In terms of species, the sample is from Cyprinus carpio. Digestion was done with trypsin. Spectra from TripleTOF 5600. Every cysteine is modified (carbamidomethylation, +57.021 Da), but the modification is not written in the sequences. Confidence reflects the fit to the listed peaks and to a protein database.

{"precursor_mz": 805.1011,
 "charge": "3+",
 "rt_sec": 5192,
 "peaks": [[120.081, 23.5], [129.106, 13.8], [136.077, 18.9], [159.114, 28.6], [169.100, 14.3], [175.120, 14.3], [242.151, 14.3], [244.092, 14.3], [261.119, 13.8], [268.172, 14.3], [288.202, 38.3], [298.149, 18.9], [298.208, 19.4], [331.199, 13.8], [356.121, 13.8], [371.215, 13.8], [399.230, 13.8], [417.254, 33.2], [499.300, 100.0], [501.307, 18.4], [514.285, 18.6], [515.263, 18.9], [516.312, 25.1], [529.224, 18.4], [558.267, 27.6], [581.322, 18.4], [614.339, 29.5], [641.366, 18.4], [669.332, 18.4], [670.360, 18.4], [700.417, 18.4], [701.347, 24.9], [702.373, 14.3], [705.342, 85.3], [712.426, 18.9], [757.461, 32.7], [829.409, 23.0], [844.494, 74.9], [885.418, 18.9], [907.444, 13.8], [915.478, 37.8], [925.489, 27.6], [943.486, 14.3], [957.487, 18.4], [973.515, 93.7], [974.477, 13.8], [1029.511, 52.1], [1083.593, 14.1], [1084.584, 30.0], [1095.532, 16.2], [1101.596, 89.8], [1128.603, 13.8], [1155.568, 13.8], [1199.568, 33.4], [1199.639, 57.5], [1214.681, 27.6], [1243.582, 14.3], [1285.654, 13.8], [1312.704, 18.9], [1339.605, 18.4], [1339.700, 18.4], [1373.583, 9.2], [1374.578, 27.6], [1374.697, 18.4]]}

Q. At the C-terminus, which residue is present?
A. Arginine [R].

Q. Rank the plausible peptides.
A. SVYAHFPINVAIQESGALVEIR
Estimated confidence: high

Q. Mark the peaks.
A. Imm-F 120.081, Imm-Y 136.077, a2 159.114, b2-H2O 169.100, y1 175.120, int. IQ 242.151, y2 288.202, y3-H2O 399.230, y3 417.254, y4-NH3 499.300, b9^2+ 515.263, y4 516.312, b5 558.267, b6 705.342, y7 757.461, y8 844.494, b8 915.478, y9 973.515, b9 1029.511, y10-H2O 1083.593, y10-NH3 1084.584, y10 1101.596, b10 1128.603, b11 1199.639, y11 1214.681, b12 1312.704

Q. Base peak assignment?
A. m/z 499.300 = y4-NH3; the last 4 residues (VEIR), charge 1+ after loss of ammonia.